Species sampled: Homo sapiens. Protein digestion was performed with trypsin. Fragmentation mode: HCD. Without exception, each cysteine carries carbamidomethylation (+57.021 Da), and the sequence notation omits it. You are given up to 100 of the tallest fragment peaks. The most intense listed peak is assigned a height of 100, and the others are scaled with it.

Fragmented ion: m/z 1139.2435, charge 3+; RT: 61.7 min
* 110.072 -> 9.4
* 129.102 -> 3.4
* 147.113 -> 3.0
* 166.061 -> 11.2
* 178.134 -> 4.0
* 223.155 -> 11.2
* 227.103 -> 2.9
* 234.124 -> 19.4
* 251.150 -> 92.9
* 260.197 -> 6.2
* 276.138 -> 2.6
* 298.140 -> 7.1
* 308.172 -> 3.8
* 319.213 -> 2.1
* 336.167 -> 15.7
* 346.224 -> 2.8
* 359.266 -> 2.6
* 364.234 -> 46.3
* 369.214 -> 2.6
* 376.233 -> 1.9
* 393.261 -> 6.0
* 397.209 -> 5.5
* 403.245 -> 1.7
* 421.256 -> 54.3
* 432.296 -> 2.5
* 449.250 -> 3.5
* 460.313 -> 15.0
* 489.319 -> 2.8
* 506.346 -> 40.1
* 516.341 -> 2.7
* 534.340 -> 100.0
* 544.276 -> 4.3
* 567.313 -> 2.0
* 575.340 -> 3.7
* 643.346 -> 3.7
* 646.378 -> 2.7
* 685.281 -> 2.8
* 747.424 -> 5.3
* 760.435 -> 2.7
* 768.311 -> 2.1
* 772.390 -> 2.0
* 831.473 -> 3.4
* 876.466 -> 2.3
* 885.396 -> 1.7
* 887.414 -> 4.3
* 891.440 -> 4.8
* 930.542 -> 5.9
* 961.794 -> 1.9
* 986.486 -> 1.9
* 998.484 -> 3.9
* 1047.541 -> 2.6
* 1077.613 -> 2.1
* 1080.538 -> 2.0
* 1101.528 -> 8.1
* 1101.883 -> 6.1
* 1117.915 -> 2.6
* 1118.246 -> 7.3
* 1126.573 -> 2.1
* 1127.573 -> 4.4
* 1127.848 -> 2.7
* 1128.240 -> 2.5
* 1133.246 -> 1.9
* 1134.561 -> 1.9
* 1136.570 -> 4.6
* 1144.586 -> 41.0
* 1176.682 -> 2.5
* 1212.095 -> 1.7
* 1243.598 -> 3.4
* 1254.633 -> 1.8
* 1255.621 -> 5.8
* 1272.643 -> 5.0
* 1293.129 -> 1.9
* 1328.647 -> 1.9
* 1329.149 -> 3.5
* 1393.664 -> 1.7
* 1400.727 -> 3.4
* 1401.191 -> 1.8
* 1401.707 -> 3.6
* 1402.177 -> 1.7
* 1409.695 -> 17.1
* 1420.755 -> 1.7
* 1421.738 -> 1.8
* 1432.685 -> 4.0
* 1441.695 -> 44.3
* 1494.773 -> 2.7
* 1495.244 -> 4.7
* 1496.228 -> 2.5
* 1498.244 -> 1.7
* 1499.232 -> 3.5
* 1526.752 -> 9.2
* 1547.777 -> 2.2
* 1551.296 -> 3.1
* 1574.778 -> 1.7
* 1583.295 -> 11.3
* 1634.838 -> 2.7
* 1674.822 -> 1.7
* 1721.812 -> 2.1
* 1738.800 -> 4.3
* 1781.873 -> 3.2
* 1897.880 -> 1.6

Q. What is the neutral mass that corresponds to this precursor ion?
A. Mass (neutral) 3414.709 Da, computed as (m/z − 1.00728) × 3.

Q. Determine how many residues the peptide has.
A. A total of 31 residues.

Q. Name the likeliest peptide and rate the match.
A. LHLGIPEAVFVEDVDSFM(+15.99)KQPGNETADTVLK, probability 99%

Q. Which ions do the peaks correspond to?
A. b5 at 534.34, b2 at 251.15, b4 at 421.26, b3 at 364.23, y26^2+ at 1441.70, y11 at 1144.59, a5 at 506.35, y26-64^2+ at 1409.70, y4 at 460.31, y29^2+ at 1583.30, a2 at 223.16, imm(H) at 110.07, y28^2+ at 1526.75, parent-64^3+ isotope at 1118.25, internal-PEA at 298.14, y2 at 260.20, a4 at 393.26, b9 at 930.54, y12-17 at 1255.62, internal-GIPE at 397.21, y7 at 747.42, y12 at 1272.64, y16^2+ at 891.44, b20^2+ at 1136.57, internal-PEAVF at 544.28, y26-18^2+ at 1432.69, y18^2+ at 998.48, internal-HLG at 308.17, y5 at 575.34, internal-PEAVFV at 643.35, y24^2+ isotope at 1329.15, y1-18 at 129.10, y22^2+ at 1243.60, y13 at 1400.73, b8 at 831.47, y16 at 1781.87, y29-64^2+ at 1551.30, y1 at 147.11, internal-PE at 227.10, b3-18 at 346.22, b7 at 760.44, y6 at 646.38, b15 at 1634.84, parent-64^3+ at 1117.92, y10 at 1047.54, internal-M(+15.99)K at 276.14, y3 at 359.27, b11 at 1176.68, y8 at 876.47, y14 at 1547.78, b10 at 1077.61, y11-18 at 1126.57, parent-18^3+ at 1133.25, y23^2+ at 1293.13, y24^2+ at 1328.65, y12-18 at 1254.63, b4-18 at 403.25, b13 at 1420.76, y29-17^2+ at 1574.78, y27^2+ at 1498.24